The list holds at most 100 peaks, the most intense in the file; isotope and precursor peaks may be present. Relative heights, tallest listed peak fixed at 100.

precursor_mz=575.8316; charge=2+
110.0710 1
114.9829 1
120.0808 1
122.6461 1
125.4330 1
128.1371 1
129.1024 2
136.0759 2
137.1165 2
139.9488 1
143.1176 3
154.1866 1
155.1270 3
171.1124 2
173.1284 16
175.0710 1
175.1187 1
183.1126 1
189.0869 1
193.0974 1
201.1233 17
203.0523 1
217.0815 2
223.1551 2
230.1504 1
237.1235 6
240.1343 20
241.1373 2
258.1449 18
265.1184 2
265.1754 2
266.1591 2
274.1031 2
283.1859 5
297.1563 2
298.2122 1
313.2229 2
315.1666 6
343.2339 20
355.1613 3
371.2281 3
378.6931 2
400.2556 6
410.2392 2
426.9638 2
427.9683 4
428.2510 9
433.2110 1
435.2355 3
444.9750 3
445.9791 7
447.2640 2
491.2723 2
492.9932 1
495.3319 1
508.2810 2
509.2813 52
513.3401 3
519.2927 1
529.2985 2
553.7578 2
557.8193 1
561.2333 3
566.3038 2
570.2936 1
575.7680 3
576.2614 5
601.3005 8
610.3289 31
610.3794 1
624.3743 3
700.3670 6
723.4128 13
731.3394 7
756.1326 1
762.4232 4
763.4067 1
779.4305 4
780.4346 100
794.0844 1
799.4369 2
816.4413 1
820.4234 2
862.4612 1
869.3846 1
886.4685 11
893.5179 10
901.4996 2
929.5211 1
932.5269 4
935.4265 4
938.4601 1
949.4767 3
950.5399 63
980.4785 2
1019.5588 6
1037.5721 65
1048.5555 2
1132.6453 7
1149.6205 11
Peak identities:
137.12	y1-H2O
143.12	int. GL-CO
155.13	y1
171.11	int. GL
173.13	a2
183.11	b2-H2O
201.12	b2
230.15	a3
240.13	b3-H2O
241.14	b3-H2O+i
258.14	b3
265.18	y2-H2O
266.16	y2-NH3
283.19	y2
297.16	y5-NH3^2
315.17	int. SGLG
343.23	a4
355.16	int. PEQ
371.23	b4
400.26	a5
410.24	b5-H2O
428.25	b5
447.26	y8^2
491.27	y4-H2O
509.28	y4
519.29	y10^2
610.33	y5
624.37	b7-H2O
723.41	y6
762.42	y7-H2O
763.41	y7-NH3
780.43	y7
893.52	y8
932.53	y9-H2O
950.54	y9
1019.56	y10-H2O
1037.57	y10
Peptide: ISGLGLTPEQK(+8.01) 99%
Share of listed intensity explained: 76% | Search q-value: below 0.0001 | Protein: Apoptosis-inducing factor 1, mitochondrial (AIFM1, O95831) | Residues: 99-109 | Taxon: Homo sapiens | Order not fixed by the main ion series: P8-E9

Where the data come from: The sample analysed here came from Homo sapiens. Sample conditions: strain: Jurkat T cells with heavy-labelled Raji B cells; material: PD-1-OST affinity-purified complexes from cell lysate; extract: Strep-Tactin affinity purification. The digesting enzyme was trypsin. MS/MS acquired on Orbitrap Fusion Lumos. Where isotope peaks gave a fragment's charge, it was converted to its singly charged m/z.